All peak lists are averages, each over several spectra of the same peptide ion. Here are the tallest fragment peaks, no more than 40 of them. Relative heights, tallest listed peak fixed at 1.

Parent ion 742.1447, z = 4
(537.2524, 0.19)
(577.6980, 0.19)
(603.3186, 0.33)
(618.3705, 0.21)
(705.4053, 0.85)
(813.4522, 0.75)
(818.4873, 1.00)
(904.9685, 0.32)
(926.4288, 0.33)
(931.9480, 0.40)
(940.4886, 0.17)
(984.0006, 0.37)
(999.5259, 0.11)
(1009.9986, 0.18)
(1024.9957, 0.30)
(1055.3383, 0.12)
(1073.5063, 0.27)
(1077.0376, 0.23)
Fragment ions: b6 = 603.3186, y6 = 618.3705, y7 = 705.4053, b8 = 813.4522, y8 = 818.4873, y16 2+ = 904.9685, b17 2+ = 931.9480, y17 2+ = 940.4886, y18 2+ = 984.0006, b9 = 999.5259, b18 2+ = 1024.9957, y19 2+ = 1077.0376
Ranking:
- KFNVGGPIWSAPIHDQDWVLSTLTGVK 0.90
PTMs: none | Formula: C138H209N35O38 | Theoretical neutral mass: 2964.5498 Da | Matched intensity: 80% | Order not shown by the fragments: K1-G6, P7-I8, P12-D17, T22-K27

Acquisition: The sample material stems from Zea mays. Fragmentation mode: CID.